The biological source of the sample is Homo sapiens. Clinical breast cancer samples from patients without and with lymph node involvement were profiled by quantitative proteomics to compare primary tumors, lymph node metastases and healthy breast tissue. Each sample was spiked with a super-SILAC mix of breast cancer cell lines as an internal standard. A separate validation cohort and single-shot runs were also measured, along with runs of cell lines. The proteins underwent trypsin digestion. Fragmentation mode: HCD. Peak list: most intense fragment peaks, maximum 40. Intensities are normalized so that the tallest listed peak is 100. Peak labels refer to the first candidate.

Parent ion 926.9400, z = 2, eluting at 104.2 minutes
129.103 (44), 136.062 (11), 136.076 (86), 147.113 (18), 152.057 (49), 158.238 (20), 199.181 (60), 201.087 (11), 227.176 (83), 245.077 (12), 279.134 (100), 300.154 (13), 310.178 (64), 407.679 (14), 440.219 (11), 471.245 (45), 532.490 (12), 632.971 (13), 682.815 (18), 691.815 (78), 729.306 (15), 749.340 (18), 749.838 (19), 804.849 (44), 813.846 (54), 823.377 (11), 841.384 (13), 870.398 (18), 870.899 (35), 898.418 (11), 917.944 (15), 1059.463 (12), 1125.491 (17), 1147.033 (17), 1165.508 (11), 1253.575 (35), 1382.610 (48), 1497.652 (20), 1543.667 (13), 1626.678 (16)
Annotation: 129.103 = y1-H2O; 136.076 = immonium Y; 147.113 = y1; 199.181 = a2; 201.087 = internal EA; 227.176 = b2; 245.077 = internal EN[Deamidated]; 310.178 = y2; 471.245 = b4; 682.815 = y11-H2O++; 691.815 = y11++; 749.340 = y12++; 749.838 = y12++ isotope; 804.849 = y13-H2O++; 813.846 = y13++; 870.398 = y14++; 870.899 = y14++ isotope; 917.944 = precursor-H2O++; 1125.491 = y9; 1253.575 = y10; 1382.610 = y11; 1497.652 = y12; 1626.678 = y13
Proposed sequence: ILEN[Deamidated]EKDLEEAEEYK
Match confidence: 0.99
PTMs: deamidation on N4 | Formula: C80H125N17O33 | Theoretical neutral mass: 1851.8626 Da | Error: +1.6 ppm | Protein: Tubulin-specific chaperone A (TBCA, O75347) | Location: 81-95 | Species: Homo sapiens | Measured neutral mass: 1851.865 Da | Order not fixed by the main ion series: D7-E13